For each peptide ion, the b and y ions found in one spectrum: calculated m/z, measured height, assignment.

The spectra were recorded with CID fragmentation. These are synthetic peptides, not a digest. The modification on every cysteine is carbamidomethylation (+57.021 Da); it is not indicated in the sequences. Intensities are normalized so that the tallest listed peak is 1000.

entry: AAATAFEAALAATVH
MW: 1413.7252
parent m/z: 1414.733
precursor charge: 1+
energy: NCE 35
Ion m/z,Int.,Ion
498.267,50,y5
533.272,10,b6
611.351,80,y6
662.314,80,b7
682.388,80,y7
733.352,190,b8
753.425,110,y8
804.389,400,b9
882.468,60,y9
917.473,750,b10
988.510,1000,b11
1029.536,90,y10
1059.547,380,b12
1100.573,50,y11
1160.595,110,b13
1201.621,30,y12
1259.663,30,b14
1272.658,30,y13
1343.695,20,y14
END

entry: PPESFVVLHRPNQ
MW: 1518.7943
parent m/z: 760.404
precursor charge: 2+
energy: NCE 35
Ion m/z,Int.,Ion
261.119,20,y2
324.155,40,b3
358.172,70,y3
382.712,10,y6^2
411.187,50,b4
481.780,10,y8^2
503.771,20,b9^2
514.273,120,y4
558.256,50,b5
581.822,80,b10^2
630.348,130,b11^2
651.332,250,y5
657.324,100,b6
663.352,60,y11^2
687.370,1000,b12^2
711.878,250,y12^2
764.416,30,y6
863.485,140,y7
869.477,80,b8
962.553,110,y8
1006.536,70,b9
1109.621,60,y9
1162.637,130,b10
1196.653,70,y10
1259.690,30,b11
1325.696,20,y11
1373.732,120,b12
1422.749,10,y12
END

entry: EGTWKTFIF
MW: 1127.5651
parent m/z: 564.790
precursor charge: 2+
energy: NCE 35
Ion m/z,Int.,Ion
166.086,403,y1
279.170,250,y2
288.119,42,b3
425.708,28,b7^2
426.239,42,y3
471.758,111,y7^2
482.250,319,b8^2
527.286,125,y4
602.293,56,b5
655.381,264,y5
703.341,28,b6
841.461,125,y6
850.409,250,b7
942.508,28,y7
963.493,1000,b8
END

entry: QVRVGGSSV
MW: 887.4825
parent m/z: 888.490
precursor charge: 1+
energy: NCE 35
Ion m/z,Int.,Ion
349.172,140,y4
384.235,250,b3
406.193,30,y5
483.304,90,b4
505.262,200,y6
540.325,50,b5
597.347,120,b6
661.363,190,y7
684.379,160,b7
760.431,190,y8
771.411,1000,b8
END

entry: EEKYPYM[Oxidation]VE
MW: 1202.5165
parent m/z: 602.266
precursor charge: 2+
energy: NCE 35
Ion m/z,Int.,Ion
247.129,479,y2
259.092,31,b2
387.187,52,b3
394.164,198,y3
473.223,104,y7^2
479.205,62,b7^2
528.739,219,b8^2
537.744,42,y8^2
550.251,177,b4
557.228,135,y4
647.304,21,b5
654.280,1000,y5
810.367,42,b6
817.344,271,y6
945.439,177,y7
957.402,135,b7
1056.471,42,b8
END